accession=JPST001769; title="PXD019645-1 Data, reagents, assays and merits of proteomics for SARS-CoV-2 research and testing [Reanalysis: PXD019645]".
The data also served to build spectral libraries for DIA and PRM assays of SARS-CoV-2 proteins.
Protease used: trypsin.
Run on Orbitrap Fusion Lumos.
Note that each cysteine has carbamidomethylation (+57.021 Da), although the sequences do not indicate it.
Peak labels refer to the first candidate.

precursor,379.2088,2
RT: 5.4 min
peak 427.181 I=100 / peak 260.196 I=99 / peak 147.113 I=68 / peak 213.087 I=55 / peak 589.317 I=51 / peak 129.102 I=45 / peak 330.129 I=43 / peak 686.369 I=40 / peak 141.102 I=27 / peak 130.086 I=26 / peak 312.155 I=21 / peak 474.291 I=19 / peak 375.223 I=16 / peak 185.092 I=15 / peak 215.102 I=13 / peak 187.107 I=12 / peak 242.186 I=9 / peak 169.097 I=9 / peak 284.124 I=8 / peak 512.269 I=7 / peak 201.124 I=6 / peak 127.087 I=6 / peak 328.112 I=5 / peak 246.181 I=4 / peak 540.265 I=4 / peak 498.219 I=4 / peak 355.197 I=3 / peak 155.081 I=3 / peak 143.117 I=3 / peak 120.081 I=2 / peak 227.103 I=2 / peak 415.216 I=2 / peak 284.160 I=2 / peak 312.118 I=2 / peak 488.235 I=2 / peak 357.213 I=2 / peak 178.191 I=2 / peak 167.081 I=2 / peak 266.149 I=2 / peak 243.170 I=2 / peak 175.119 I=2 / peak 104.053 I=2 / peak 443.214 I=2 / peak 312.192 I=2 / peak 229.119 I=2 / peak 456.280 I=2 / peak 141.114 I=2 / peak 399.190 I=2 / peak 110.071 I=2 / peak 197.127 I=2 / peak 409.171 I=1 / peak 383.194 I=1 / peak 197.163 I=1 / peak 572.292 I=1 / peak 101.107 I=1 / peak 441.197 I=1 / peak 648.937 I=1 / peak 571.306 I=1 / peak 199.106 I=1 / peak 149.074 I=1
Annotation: {"y1": 147.113, "y2": 260.196, "y3": 375.223, "y4": 474.291, "y5": 589.317, "y6": 686.369, "b2": 169.097, "b3": 284.124, "b4": 383.194, "b5": 498.219, "y1-H2O": 129.102, "y1-NH3": 130.086, "y2-H2O": 242.186, "y2-NH3": 243.170, "y3-H2O": 357.213, "y4-H2O": 456.280, "y5-H2O": 571.306, "y5-NH3": 572.292, "a2": 141.102, "a4": 355.197, "int(PD-CO)": 185.092, "int(DV-CO)": 187.107, "int(DI-CO)": 201.124, "int(PD)": 213.087, "int(DV)": 215.102, "int(DI)": 229.119, "int(PDV)": 312.155, "int(DVD)": 330.129, "int(PDVD)": 427.181, "int(DVDI)": 443.214, "int(PDVDI)": 540.265, "K immonium": 101.107}
Best candidate: APDVDIK [0.75] or APDVDLK [0.20]
These differ only by I and L, which have the same mass.
Precursor neutral mass: 756.403 Da